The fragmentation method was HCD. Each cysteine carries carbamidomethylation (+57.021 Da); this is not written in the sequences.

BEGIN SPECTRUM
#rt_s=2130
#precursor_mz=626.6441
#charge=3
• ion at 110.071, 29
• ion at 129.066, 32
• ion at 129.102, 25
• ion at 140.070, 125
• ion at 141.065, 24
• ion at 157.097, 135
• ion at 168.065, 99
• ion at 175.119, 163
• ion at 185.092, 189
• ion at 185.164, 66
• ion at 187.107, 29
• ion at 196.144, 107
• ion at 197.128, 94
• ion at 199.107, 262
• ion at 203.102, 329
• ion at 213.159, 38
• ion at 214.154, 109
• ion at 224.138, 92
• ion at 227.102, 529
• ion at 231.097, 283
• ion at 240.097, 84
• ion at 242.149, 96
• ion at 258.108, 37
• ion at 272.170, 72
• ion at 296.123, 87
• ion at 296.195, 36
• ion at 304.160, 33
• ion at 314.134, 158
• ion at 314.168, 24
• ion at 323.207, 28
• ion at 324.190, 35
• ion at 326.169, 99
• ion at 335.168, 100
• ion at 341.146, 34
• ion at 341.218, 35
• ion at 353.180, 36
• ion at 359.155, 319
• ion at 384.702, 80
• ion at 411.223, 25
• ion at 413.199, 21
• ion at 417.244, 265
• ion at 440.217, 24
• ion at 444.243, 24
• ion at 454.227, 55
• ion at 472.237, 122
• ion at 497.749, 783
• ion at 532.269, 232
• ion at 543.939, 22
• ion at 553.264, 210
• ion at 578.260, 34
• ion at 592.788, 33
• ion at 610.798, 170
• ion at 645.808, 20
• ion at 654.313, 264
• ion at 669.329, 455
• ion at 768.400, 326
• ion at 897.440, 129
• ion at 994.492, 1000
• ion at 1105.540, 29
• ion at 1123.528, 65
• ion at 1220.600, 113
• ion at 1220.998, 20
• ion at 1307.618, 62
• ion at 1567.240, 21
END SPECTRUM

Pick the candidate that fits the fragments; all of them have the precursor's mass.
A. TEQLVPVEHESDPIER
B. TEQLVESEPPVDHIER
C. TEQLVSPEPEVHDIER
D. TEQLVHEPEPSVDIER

Answer: C, TEQLVSPEPEVHDIER. The counts of b and y ions that match are 8 for A, 12 for B, 18 for C and 9 for D.

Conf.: confident
Ion assignments: 175.119 [y1]; 304.160 [y2]; 417.244 [y3]; 532.269 [y4]; 669.329 [y5]; 335.168 [y5(2+)]; 768.400 [y6]; 384.702 [y6(2+)]; 897.440 [y7]; 994.492 [y8]; 497.749 [y8(2+)]; 1123.528 [y9]; 610.798 [y10(2+)]; 1307.618 [y11]; 654.313 [y11(2+)]; 231.097 [b2]; 359.155 [b3]; 472.237 [b4]; 440.217 [y7-18(2+)]; 553.264 [y9-18(2+)]; 341.146 [b3-18]; 454.227 [b4-18]; 203.102 [a2]; 444.243 [a4]; 157.097 [int SP-28]; 185.092 [int SP]; 185.164 [int LV-28]; 187.107 [int VS]; 199.107 [int PE-28]; 213.159 [int LV]; 214.154 [int QL-28]; 227.102 [int PE]; 240.097 [int EQ-18]; 242.149 [int QL]; 258.108 [int EQ]; 296.123 [int SPE-18]; 314.134 [int SPE]; 326.169 [int PEV]; 341.218 [int QLV]; 413.199 [int VSPE]; 110.071 [immonium H]